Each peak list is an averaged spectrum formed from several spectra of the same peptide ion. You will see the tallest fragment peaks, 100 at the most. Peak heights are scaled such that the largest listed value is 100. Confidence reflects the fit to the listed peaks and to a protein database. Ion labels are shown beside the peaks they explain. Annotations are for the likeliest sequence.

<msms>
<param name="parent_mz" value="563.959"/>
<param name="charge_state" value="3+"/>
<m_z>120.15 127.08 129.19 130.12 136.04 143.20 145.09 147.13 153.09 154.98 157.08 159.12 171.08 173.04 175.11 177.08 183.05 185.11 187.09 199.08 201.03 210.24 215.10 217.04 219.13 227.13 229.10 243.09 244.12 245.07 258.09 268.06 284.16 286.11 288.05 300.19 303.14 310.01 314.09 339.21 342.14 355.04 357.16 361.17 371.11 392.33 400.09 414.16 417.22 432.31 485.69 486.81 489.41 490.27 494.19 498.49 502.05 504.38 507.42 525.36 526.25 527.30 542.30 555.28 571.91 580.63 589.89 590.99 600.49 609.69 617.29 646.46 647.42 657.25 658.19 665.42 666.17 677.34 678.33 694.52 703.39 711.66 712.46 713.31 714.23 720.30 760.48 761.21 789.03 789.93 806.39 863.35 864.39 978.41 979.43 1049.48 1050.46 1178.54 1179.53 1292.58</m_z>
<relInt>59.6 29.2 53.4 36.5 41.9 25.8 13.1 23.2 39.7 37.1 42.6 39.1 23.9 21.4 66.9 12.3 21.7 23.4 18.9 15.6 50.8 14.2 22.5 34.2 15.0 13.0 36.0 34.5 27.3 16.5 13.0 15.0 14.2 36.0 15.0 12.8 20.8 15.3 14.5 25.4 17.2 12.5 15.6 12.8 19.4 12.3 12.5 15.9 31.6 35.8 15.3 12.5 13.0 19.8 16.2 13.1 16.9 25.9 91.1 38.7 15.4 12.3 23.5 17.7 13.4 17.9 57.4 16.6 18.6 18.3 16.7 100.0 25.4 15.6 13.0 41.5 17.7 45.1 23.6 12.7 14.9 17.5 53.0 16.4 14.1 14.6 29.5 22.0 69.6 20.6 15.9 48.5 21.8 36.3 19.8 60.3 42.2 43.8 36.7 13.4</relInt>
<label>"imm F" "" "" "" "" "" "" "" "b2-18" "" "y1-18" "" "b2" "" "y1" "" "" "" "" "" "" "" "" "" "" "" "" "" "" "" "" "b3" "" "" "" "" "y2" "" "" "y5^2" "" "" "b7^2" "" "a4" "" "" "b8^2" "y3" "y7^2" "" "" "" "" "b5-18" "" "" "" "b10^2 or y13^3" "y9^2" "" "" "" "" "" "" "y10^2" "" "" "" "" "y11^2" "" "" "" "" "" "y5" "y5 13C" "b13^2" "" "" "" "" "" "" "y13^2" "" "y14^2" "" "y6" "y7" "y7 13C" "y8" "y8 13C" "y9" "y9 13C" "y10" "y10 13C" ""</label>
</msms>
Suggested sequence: IGPMLEADGELFNKR
Chance of being right: 99%
Competing matches: none in contention
Calculated monoisotopic mass: 1688.8556 Da; Share of listed intensity explained: 46%; Bond coverage: 13 of 14

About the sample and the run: This sample is of Zea mays origin. Method used for fragmentation: HCD. Expect fragment mass errors of up to 0.5 m/z.